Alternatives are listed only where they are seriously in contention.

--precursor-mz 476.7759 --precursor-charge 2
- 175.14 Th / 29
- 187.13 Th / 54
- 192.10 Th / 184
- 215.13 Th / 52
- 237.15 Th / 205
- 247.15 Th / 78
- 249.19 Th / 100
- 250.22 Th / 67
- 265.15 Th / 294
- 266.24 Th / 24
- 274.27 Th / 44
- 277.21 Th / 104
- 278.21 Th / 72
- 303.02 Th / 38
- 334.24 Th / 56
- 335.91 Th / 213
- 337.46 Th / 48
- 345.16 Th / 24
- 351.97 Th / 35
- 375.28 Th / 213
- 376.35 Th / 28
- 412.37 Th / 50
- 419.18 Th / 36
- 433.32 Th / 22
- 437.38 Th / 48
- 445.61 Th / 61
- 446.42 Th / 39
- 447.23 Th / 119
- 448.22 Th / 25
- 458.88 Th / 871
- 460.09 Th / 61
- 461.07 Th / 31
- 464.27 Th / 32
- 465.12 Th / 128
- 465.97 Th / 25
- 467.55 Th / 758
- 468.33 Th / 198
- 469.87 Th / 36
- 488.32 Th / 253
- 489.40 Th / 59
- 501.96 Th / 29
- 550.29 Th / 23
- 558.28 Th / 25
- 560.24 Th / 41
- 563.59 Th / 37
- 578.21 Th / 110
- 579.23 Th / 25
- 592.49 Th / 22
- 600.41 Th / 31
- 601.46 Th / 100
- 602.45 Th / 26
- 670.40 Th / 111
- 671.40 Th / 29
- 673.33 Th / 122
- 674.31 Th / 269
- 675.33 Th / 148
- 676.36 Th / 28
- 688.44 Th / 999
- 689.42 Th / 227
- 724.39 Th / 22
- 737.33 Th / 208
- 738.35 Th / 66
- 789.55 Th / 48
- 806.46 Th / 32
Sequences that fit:
* YTSLITVR: secure, 99%
Mods: none | Calculated monoisotopic mass: 951.5389 Da | Precursor error: -1.8 ppm | Intensity explained: 56% | Bonds covered: 7 of 7 | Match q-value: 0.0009 | Protein: Fibropellin-1 (CGI_10027449, K1QDS6) | Organism: Magallana gigas | Observed mass: 951.537 Da | Order not shown by the fragments: none
Peak annotations:
- 175.14 Th / 29 "y1"
- 187.13 Th / 54 "?"
- 192.10 Th / 184 "?"
- 215.13 Th / 52 "?"
- 237.15 Th / 205 "a2"
- 247.15 Th / 78 "b2-H2O"
- 249.19 Th / 100 "?"
- 250.22 Th / 67 "?"
- 265.15 Th / 294 "b2"
- 266.24 Th / 24 "?"
- 274.27 Th / 44 "y2"
- 277.21 Th / 104 "?"
- 278.21 Th / 72 "?"
- 303.02 Th / 38 "?"
- 334.24 Th / 56 "b3-H2O"
- 335.91 Th / 213 "y6-H2O^2"
- 337.46 Th / 48 "?"
- 345.16 Th / 24 "?"
- 351.97 Th / 35 "?"
- 375.28 Th / 213 "y3"
- 376.35 Th / 28 "y3 M+1"
- 412.37 Th / 50 "?"
- 419.18 Th / 36 "?"
- 433.32 Th / 22 "?"
- 437.38 Th / 48 "?"
- 445.61 Th / 61 "?"
- 446.42 Th / 39 "?"
- 447.23 Th / 119 "b4-H2O"
- 448.22 Th / 25 "b4-H2O M+1"
- 458.88 Th / 871 "?"
- 460.09 Th / 61 "?"
- 461.07 Th / 31 "?"
- 464.27 Th / 32 "?"
- 465.12 Th / 128 "b4"
- 465.97 Th / 25 "b4 M+1"
- 467.55 Th / 758 "p-H2O^2"
- 468.33 Th / 198 "?"
- 469.87 Th / 36 "?"
- 488.32 Th / 253 "y4"
- 489.40 Th / 59 "y4 M+1"
- 501.96 Th / 29 "?"
- 550.29 Th / 23 "a5"
- 558.28 Th / 25 "?"
- 560.24 Th / 41 "b5-H2O"
- 563.59 Th / 37 "?"
- 578.21 Th / 110 "b5"
- 579.23 Th / 25 "b5 M+1"
- 592.49 Th / 22 "?"
- 600.41 Th / 31 "?"
- 601.46 Th / 100 "y5"
- 602.45 Th / 26 "y5 M+1"
- 670.40 Th / 111 "y6-H2O"
- 671.40 Th / 29 "?"
- 673.33 Th / 122 "?"
- 674.31 Th / 269 "?"
- 675.33 Th / 148 "?"
- 676.36 Th / 28 "?"
- 688.44 Th / 999 "y6"
- 689.42 Th / 227 "y6 M+1"
- 724.39 Th / 22 "?"
- 737.33 Th / 208 "?"
- 738.35 Th / 66 "?"
- 789.55 Th / 48 "y7"
- 806.46 Th / 32 "?"

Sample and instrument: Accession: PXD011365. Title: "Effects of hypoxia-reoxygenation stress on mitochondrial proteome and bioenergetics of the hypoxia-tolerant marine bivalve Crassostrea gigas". The sample was taken from Magallana gigas. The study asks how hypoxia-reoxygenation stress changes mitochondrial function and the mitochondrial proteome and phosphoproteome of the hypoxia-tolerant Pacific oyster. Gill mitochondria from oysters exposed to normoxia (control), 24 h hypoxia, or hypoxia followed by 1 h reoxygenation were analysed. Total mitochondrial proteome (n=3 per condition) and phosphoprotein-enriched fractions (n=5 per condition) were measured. For digestion, trypsin was used. Fragment m/z values are accurate only to about 0.5.